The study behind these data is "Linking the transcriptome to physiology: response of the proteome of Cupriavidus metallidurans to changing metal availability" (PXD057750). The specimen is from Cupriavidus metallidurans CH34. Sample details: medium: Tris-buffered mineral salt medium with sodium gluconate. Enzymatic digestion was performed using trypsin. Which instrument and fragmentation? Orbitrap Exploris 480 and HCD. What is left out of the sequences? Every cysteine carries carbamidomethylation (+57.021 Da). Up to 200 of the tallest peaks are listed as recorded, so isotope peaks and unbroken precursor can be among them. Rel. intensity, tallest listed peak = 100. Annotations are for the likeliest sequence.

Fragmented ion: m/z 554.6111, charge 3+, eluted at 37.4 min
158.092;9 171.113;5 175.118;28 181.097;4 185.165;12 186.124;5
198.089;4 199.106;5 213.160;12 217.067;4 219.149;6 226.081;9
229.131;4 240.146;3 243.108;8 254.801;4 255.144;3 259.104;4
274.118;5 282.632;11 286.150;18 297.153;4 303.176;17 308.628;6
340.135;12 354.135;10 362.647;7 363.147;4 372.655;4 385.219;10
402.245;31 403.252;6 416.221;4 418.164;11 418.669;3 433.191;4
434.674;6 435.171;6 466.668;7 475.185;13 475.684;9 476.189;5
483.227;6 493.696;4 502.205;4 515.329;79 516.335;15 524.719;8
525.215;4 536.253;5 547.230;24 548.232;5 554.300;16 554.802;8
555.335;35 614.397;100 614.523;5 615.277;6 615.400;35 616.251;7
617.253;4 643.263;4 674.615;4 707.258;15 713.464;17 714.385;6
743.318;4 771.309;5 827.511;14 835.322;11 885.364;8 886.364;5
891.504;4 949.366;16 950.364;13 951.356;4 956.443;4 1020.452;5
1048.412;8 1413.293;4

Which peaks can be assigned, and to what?
m/z 158.092: y1-NH3
m/z 175.118: y1
m/z 185.165: VL-CO internal
m/z 213.160: VL internal
m/z 229.131: y2-NH3
m/z 240.146: b2-CH4SO
m/z 243.108: QN internal
m/z 274.118: b5++
m/z 286.150: y3-NH3
m/z 303.176: y3
m/z 354.135: b6++
m/z 385.219: y4-NH3
m/z 402.245: y4
m/z 403.252: y4 isotope
m/z 418.164: b7++
m/z 418.669: b7++ isotope
m/z 433.191: b3
m/z 466.668: b8-NH3++
m/z 475.185: b8++
m/z 475.684: b8++ isotope
m/z 476.189: b8++ 2nd isotope
m/z 483.227: b5-CH4SO
m/z 502.205: CQNV internal
m/z 515.329: y5
m/z 516.335: y5 isotope
m/z 524.719: b9++
m/z 547.230: b5
m/z 548.232: b5 isotope
m/z 614.397: y6
m/z 615.400: y6 isotope
m/z 643.263: b6-CH4SO
m/z 707.258: b6
m/z 713.464: y7
m/z 827.511: y8
m/z 835.322: b7
m/z 885.364: b8-CH4SO
m/z 886.364: b8-CH4SO isotope
m/z 949.366: b8
m/z 950.364: b8 isotope

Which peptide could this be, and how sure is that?
M[Oxidation]REGGCQNVVLVGAR
ID confidence: very high, 99%